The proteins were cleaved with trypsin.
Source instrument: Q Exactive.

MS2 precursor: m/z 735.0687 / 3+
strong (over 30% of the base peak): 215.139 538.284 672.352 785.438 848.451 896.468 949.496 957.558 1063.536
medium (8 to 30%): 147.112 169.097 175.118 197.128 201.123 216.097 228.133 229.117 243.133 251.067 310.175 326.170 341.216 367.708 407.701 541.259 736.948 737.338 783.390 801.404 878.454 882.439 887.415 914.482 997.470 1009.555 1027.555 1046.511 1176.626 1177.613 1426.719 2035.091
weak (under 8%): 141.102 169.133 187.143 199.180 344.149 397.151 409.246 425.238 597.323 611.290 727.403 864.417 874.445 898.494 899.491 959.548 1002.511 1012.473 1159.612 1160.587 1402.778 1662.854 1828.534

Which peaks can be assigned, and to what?
y1 +K: 147.112
y2 +Y: 310.175
y3 +V: 409.246
y4 +E: 538.284
y6 2+ +PV: 367.708
y7 +N: 848.451
y8 +T: 949.496
y9 +N: 1063.536
y10 +I: 1176.626
y12 +LI: 1402.778
b2 +EI: 243.133
b7: 801.404
b8 +L: 914.482
b9 +I: 1027.555
y9-NH3: 1046.511
y10-NH3: 1159.612
b7-H2O: 783.390
b8-H2O: 896.468
b9-H2O: 1009.555
a2: 215.139
internal-PV-CO: 169.133
internal-PV: 197.128
internal-SL: 201.123
internal-NT: 216.097
internal-IN: 228.133
internal-ID: 229.117
internal-PVE: 326.170
internal-IIN: 341.216
internal-PVEV: 425.238

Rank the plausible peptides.
EIIDDKSLIINTNPVEVYK (confidence 99%)

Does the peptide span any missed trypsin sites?
Missed cleavages: 1; C-terminal to K6.

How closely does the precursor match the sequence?
Calc. m/z 735.0667, error +2.7 ppm.